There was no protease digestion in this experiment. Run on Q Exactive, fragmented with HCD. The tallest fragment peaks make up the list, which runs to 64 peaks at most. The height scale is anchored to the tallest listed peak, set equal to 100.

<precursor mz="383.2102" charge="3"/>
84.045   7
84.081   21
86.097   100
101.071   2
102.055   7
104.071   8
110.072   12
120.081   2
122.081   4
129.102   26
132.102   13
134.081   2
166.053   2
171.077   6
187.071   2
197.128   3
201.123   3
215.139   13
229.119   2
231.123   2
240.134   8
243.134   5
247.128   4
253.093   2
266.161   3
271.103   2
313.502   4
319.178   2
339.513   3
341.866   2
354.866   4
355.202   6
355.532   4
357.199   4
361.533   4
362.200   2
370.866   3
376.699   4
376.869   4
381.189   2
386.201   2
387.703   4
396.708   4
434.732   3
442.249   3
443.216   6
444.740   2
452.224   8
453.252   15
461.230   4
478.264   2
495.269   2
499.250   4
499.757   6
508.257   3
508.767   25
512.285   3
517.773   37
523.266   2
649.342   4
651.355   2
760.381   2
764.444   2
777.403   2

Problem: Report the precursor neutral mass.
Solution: Subtract 1.00728 from the m/z and multiply the result by 3: 1146.609 Da.

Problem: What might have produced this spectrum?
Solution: LEKQHKHDL 0.90

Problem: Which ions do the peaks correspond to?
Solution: 84.045: immonium E-H2O, 84.081: immonium K-NH3, 86.097: immonium L/I, 101.071: immonium Q, 102.055: immonium E, 110.072: immonium H, 132.102: y(1), 215.139: a(2), 229.119: y(2)-H2O, 243.134: b(2), 247.128: y(2), 253.093: int. HD, 266.161: int. HK, 381.189: int. KHD, 386.201: int. EKQ, 442.249: b(7)-H2O(2+), 444.740: y(7)-NH3(2+), 453.252: y(7)(2+), 499.757: b(8)-H2O(2+), 508.767: b(8)(2+), 512.285: y(4), 517.773: y(8)(2+), 523.266: int. EKQH, 649.342: y(5), 760.381: y(6)-NH3, 764.444: b(6), 777.403: y(6)

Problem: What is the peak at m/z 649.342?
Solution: The ion y(5) gives the peak at m/z 649.342; it corresponds to the last 5 residues (HKHDL), charge 1+.

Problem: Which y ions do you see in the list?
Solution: y1, y2, y4, y5, y6, y7 and y8.

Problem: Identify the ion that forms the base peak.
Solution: mz=86.097; ion=immonium L/I; description=the immonium ion of leucine or isoleucine